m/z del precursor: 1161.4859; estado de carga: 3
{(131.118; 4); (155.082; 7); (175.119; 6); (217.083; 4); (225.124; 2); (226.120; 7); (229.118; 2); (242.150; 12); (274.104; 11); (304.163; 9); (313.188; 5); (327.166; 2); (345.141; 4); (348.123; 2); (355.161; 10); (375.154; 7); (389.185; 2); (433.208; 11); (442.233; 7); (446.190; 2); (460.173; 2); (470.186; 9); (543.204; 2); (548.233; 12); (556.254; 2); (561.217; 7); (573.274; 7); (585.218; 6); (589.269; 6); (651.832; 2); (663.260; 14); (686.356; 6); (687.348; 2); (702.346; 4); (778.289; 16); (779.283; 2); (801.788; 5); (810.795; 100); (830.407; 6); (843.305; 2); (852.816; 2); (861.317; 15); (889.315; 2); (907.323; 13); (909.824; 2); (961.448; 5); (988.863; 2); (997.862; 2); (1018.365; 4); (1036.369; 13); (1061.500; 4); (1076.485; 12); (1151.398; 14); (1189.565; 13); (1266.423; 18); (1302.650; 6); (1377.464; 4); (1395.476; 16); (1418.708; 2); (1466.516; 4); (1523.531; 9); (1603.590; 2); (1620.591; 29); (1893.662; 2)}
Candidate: LQAEM[+15.9949]LQMDLIDATGDTPGAEDDEEDDDEER
Reliability: very likely
Competing matches: LQAEMLQM[+15.9949]DLIDATGDTPGAEDDEEDDDEER [long shot]
These differ only in where the modification sits.
Mods: oxidation on M5; Error: +6.1 ppm; Intensity explained: 91%; Bond coverage: 27 of 30; From protein: C-Jun-amino-terminal kinase-interacting protein 1 (MAPK8IP1, Q9UQF2); Residues: 87-117; Observed mass: 3481.436 Da; Residues whose order the peaks leave open: L1-Q2, D12-A13, G15-D16
Interpreted peaks, taking the likeliest candidate:
{(131.118; 4) <?>; (155.082; 7) <int(PG)>; (175.119; 6) <y1>; (217.083; 4) <int(DT)>; (225.124; 2) <b2-NH3>; (226.120; 7) <int(PGA)>; (229.118; 2) <int(DL)>; (242.150; 12) <b2>; (274.104; 11) <int(TGD)>; (304.163; 9) <y2>; (313.188; 5) <b3>; (327.166; 2) <int(TPGA)>; (345.141; 4) <int(DATG)>; (348.123; 2) <int(AEM[+15.9949])>; (355.161; 10) <int(PGAE)>; (375.154; 7) <int(TGDT)>; (389.185; 2) <int(M[+15.9949]LQ)>; (433.208; 11) <y3>; (442.233; 7) <b4>; (446.190; 2) <?>; (460.173; 2) <?>; (470.186; 9) <int(PGAED)>; (543.204; 2) <?>; (548.233; 12) <y4>; (556.254; 2) <?>; (561.217; 7) <?>; (573.274; 7) <?>; (585.218; 6) <int(PGAEDD)>; (589.269; 6) <b5>; (651.832; 2) <?>; (663.260; 14) <y5>; (686.356; 6) <?>; (687.348; 2) <?>; (702.346; 4) <b6>; (778.289; 16) <y6>; (779.283; 2) <?>; (801.788; 5) <y14-H2O++>; (810.795; 100) <y14++>; (830.407; 6) <b7>; (843.305; 2) <?>; (852.816; 2) <y15-NH3++>; (861.317; 15) <y15++>; (889.315; 2) <y7-H2O>; (907.323; 13) <y7>; (909.824; 2) <y16-H2O++>; (961.448; 5) <b8>; (988.863; 2) <y18-H2O++>; (997.862; 2) <y18++>; (1018.365; 4) <y8-H2O>; (1036.369; 13) <y8>; (1061.500; 4) <?>; (1076.485; 12) <b9>; (1151.398; 14) <y9>; (1189.565; 13) <b10>; (1266.423; 18) <y10>; (1302.650; 6) <b11>; (1377.464; 4) <y11-H2O>; (1395.476; 16) <y11>; (1418.708; 2) <?>; (1466.516; 4) <y12>; (1523.531; 9) <y13>; (1603.590; 2) <?>; (1620.591; 29) <y14>; (1893.662; 2) <y17>}

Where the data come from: Sample: Homo sapiens. Protease used: trypsin. Note that fragmentation was by HCD.